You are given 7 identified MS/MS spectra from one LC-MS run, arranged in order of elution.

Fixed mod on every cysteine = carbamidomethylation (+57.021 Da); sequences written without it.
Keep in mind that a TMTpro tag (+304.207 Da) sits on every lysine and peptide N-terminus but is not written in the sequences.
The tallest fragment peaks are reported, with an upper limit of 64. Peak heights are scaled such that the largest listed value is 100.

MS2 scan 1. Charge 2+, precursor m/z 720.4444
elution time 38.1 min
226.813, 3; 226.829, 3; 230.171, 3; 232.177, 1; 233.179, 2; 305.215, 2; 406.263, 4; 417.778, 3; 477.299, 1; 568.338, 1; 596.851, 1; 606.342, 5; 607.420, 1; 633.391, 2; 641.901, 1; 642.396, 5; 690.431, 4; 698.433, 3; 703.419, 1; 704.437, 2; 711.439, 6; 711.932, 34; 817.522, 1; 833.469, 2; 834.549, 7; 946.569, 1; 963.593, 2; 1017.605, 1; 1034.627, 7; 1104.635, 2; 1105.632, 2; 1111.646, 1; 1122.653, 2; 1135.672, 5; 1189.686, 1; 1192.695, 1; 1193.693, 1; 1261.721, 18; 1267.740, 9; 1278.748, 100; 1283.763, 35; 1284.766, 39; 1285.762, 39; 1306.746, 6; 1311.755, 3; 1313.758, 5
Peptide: TAELNKR (99%)
Chemical formula: C50[13C]14H112N14[15N]4O18
Calculated mass: 1438.8753 Da
Precursor error: -0.7 ppm
Share of listed intensity explained: 22%
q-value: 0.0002
Organism: Bdellovibrio bacteriovorus
Stretches of unproven order: L4-N5
Ions assigned: 607.420 (y2), 834.549 (y4), 417.778 (y4(2+)), 963.593 (y5), 1034.627 (y6), 406.263 (b1), 477.299 (b2), 606.342 (b3), 833.469 (b5), 633.391 (b6(2+)), 704.437 (y3-NH3), 817.522 (y4-NH3), 946.569 (y5-NH3), 1017.605 (y6-NH3), 711.439 (prec-H2O(2+)), 711.932 (prec-NH3(2+)), 305.215 (intact tag)

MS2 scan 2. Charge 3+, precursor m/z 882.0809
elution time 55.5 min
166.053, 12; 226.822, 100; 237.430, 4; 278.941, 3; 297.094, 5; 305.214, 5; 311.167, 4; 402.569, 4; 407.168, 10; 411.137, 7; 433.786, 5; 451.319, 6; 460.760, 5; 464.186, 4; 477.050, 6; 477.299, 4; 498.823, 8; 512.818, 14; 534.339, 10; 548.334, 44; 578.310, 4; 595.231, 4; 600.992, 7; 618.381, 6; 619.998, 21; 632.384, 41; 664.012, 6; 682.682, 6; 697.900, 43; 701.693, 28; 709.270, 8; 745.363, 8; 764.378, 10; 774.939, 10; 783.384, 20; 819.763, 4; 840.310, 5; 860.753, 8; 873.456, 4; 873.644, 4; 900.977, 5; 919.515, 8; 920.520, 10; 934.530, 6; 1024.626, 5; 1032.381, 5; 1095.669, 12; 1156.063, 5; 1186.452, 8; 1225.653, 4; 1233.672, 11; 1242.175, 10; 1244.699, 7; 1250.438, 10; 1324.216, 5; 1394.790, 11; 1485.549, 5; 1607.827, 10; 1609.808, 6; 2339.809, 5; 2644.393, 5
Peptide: KESAAPAMPGHDGMGGMGGMM(ox) (85%); else KESAAPAMPGHDGMGGMGGM(ox)M (15%)
The fragments leave the site open.
Chemical formula: C96[13C]14H180N26[15N]4O34S5
Calculated mass: 2643.2233 Da
Precursor error: -0.9 ppm
Share of listed intensity explained: 40%
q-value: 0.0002
Organism: Bdellovibrio bacteriovorus
Stretches of unproven order: K1-E2, P6-A7, P9-G10, H11-D12, G13-M17
Ions assigned, assuming the first: 166.053 (y1), 297.094 (y2), 411.137 (y4), 1250.438 (y13), 433.786 (b2(2+)), 477.299 (b3(2+)), 1024.626 (b4), 512.818 (b4(2+)), 1095.669 (b5), 548.334 (b5(2+)), 632.384 (b7(2+)), 1394.790 (b8), 697.900 (b8(2+)), 774.939 (b10(2+)), 900.977 (b12(2+)), 1186.452 (y13-CH4SO), 860.753 (prec-CH4SO(3+)), 407.168 (int. PGHD), 464.186 (int. PGHDG), 595.231 (int. PGHDGM), 305.214 (intact tag)

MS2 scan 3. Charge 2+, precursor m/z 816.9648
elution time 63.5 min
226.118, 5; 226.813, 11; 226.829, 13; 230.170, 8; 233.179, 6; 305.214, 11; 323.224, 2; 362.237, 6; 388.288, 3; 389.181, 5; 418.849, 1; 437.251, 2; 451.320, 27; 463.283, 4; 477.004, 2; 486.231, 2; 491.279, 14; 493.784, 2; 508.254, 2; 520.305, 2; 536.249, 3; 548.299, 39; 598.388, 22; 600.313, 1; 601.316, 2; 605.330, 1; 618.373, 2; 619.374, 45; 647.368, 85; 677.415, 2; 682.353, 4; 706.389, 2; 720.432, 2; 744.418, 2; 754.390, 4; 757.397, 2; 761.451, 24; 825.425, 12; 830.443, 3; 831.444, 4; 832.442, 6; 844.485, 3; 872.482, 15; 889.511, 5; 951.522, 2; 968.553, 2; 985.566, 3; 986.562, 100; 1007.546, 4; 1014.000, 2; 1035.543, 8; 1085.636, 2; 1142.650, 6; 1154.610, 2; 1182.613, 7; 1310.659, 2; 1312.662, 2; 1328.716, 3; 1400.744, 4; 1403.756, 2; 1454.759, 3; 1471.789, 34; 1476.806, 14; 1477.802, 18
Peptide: GEGVPQYFK (99%)
Chemical formula: C64[13C]14H119N13[15N]4O20
Calculated mass: 1631.9168 Da
Precursor error: -1.1 ppm
Share of listed intensity explained: 70%
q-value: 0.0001
Organism: Bdellovibrio bacteriovorus
Stretches of unproven order: none
Ions assigned: 451.320 (y1), 598.388 (y2), 761.451 (y3), 889.511 (y4), 986.562 (y5), 493.784 (y5(2+)), 1085.636 (y6), 1142.650 (y7), 362.237 (b1), 491.279 (b2), 548.299 (b3), 647.368 (b4), 744.418 (b5), 872.482 (b6), 1035.543 (b7), 1182.613 (b8), 463.283 (a2), 520.305 (a3), 619.374 (a4), 844.485 (a6), 1007.546 (a7), 1154.610 (a8), 226.118 (int. PQ), 389.181 (int. PQY), 536.249 (int. PQYF), 305.214 (intact tag)

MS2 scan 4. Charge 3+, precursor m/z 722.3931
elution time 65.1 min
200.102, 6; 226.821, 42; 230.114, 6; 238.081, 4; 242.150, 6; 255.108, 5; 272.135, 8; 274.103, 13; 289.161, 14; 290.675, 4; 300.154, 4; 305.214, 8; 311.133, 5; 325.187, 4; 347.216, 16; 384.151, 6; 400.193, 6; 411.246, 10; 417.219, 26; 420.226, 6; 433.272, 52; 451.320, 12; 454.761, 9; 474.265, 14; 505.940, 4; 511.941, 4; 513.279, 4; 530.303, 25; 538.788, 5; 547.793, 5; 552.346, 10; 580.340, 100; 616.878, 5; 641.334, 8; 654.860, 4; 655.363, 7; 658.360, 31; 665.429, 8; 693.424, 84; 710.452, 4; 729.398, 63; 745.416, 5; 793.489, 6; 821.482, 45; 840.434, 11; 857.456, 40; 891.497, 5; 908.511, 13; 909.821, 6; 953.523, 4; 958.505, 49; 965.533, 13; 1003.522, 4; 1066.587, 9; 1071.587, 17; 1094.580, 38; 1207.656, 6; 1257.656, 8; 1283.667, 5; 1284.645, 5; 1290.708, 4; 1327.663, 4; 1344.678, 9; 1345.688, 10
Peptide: QFLQSGELTQAQLQNR (99%)
Chemical formula: C87[13C]7H154N26[15N]2O30
Calculated mass: 2164.1561 Da
Precursor error: +0.6 ppm
Share of listed intensity explained: 78%
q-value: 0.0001
Organism: Bdellovibrio bacteriovorus
Stretches of unproven order: N15-R16
Ions assigned: 289.161 (y2), 417.219 (y3), 530.303 (y4), 658.360 (y5), 729.398 (y6), 857.456 (y7), 958.505 (y8), 1071.587 (y9), 1257.656 (y11), 1344.678 (y12), 433.272 (b1), 580.340 (b2), 693.424 (b3), 821.482 (b4), 908.511 (b5), 965.533 (b6), 1094.580 (b7), 1207.656 (b8), 272.135 (y2-NH3), 400.193 (y3-NH3), 513.279 (y4-NH3), 641.334 (y5-NH3), 840.434 (y7-NH3), 1327.663 (y12-NH3), 1290.708 (b9-H2O), 552.346 (a2), 665.429 (a3), 793.489 (a4), 1066.587 (a7), 200.102 (int. QA), 230.114 (int. TQ), 242.150 (int. LQ), 274.103 (int. SGE), 300.154 (int. GEL), 305.214 (intact tag), 1345.688 (y12 M+1)

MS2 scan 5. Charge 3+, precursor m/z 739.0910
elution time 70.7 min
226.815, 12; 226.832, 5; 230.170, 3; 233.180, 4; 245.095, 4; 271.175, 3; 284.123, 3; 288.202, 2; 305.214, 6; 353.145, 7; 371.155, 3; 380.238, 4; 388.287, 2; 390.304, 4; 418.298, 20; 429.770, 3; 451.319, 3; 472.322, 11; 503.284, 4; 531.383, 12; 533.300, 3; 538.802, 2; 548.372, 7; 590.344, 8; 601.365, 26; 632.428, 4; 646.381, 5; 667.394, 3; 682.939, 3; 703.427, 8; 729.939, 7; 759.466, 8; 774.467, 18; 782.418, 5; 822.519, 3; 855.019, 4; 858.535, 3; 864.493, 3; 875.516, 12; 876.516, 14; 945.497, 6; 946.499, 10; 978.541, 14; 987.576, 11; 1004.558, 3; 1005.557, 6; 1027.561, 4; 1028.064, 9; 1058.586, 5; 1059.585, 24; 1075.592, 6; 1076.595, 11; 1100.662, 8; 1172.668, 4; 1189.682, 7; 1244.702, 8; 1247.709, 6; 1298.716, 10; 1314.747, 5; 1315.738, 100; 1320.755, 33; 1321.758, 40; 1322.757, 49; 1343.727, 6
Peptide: NNILVELHPVDESK (90%)
Chemical formula: C86[13C]14H165N21[15N]4O30
Calculated mass: 2214.2505 Da
Precursor error: +0.3 ppm
Share of listed intensity explained: 11%
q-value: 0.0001
Organism: Bdellovibrio bacteriovorus
Stretches of unproven order: N1-N2, P9-V10, E12-S13
Ions assigned: 451.319 (y1), 667.394 (y3), 782.418 (y4), 978.541 (y6), 533.300 (b2), 646.381 (b3), 759.466 (b4), 858.535 (b5), 987.576 (b6), 1100.662 (b7), 305.214 (intact tag)

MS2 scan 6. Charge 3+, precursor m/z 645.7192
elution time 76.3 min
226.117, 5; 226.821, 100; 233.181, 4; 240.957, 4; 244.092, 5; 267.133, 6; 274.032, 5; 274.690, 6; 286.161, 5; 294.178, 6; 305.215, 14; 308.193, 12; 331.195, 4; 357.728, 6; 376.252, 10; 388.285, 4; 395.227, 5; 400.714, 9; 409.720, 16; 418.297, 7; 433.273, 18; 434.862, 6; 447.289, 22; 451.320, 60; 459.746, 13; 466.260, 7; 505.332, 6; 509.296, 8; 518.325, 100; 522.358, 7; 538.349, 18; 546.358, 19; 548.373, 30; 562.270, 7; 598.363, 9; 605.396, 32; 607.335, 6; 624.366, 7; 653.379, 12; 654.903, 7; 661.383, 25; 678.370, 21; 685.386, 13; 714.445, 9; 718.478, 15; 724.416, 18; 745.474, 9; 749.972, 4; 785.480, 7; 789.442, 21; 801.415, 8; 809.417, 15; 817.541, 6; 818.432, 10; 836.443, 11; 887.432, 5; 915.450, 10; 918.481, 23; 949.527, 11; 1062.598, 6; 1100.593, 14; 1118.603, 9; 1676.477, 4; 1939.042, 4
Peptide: QIDQELSVLGPK (99%)
Chemical formula: C74[13C]14H149N17[15N]4O26
Calculated mass: 1934.1334 Da
Precursor error: +1.2 ppm
Share of listed intensity explained: 32%
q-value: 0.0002
Organism: Bdellovibrio bacteriovorus
Stretches of unproven order: L6-S7
Ions assigned: 451.320 (y1), 548.373 (y2), 274.690 (y2(2+)), 605.396 (y3), 718.478 (y4), 817.541 (y5), 433.273 (b1), 546.358 (b2), 661.383 (b3), 789.442 (b4), 918.481 (b5), 1118.603 (b7), 1100.593 (b7-H2O), 305.215 (intact tag)

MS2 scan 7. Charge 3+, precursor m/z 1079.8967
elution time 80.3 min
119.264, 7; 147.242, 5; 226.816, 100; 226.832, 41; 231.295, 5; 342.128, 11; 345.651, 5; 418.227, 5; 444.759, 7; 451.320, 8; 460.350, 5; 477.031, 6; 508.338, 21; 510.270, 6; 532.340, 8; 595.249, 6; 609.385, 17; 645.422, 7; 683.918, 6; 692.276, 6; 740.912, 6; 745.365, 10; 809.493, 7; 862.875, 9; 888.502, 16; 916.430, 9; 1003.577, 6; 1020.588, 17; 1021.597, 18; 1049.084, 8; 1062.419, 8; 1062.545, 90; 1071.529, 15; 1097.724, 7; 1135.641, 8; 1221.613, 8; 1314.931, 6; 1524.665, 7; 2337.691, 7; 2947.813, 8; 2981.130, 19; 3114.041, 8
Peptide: AGVLGGEMMAQGTPDELAANPNSLTGK (90%)
Chemical formula: C125[13C]14H231N33[15N]4O46S2
Calculated mass: 3236.6666 Da
Precursor error: +0.5 ppm
Share of listed intensity explained: 23%
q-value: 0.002
Organism: Bdellovibrio bacteriovorus
Stretches of unproven order: A1-V3, G5-E7, M8-A10, Q11-N20, P21-N22, S23-L24
Ions assigned: 451.320 (y1), 508.338 (y2), 609.385 (y3), 809.493 (y5), 1020.588 (y7), 532.340 (b3), 645.422 (b4), 888.502 (b7), 1221.613 (b10), 1003.577 (y7-NH3), 1021.597 (y7 M+1)

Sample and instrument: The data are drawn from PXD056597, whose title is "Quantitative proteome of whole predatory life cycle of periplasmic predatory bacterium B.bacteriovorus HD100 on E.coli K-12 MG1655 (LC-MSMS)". Sampled organism(s): Bdellovibrio bacteriovorus HD100. Recorded for this sample: strain: HD100 and K-12 MG1655; material: cell pellet; genotype: wild type; medium: Ca/HEPES buffer. The proteins underwent trypsin digestion. These spectra were measured on Orbitrap Fusion Lumos.